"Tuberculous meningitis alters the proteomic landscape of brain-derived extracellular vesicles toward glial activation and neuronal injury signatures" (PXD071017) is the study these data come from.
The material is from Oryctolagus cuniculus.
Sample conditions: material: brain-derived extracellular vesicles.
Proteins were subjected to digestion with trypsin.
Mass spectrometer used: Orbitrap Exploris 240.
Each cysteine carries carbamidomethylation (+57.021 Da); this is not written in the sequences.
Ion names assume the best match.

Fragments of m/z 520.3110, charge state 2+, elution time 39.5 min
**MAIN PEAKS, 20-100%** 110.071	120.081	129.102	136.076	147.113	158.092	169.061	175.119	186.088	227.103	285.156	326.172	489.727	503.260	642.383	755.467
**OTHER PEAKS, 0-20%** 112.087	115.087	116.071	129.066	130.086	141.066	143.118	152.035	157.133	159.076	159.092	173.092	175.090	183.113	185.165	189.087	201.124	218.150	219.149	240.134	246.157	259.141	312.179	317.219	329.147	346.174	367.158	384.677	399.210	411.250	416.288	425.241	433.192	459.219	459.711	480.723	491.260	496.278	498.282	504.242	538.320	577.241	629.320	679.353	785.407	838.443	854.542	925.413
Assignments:
147.113 → y1 +K
218.150 → y2 +A
317.219 → y3 +V
416.288 → y4 +V
642.383 → y6 +PE
755.467 → y7 +L
854.542 → y8 +V
186.088 → b2 +GQ
285.156 → b3 +V
129.102 → y1-18
130.086 → y1-17
201.124 → y2-17
169.061 → b2-17
158.092 → a2
326.172 → PEV internal
425.241 → PEVV internal
496.278 → PEVVA internal
Interpretation: GQVLPEVVAK (near certain)
Chemical formula: C47H82N12O14
Calculated mass: 1038.6073 Da
Error: +0.1 ppm
Matched intensity: 38%
Source protein: 10-formyltetrahydrofolate dehydrogenase (ALDH1L1, G1T8P1)
Location: 68-77
Taxon: Oryctolagus cuniculus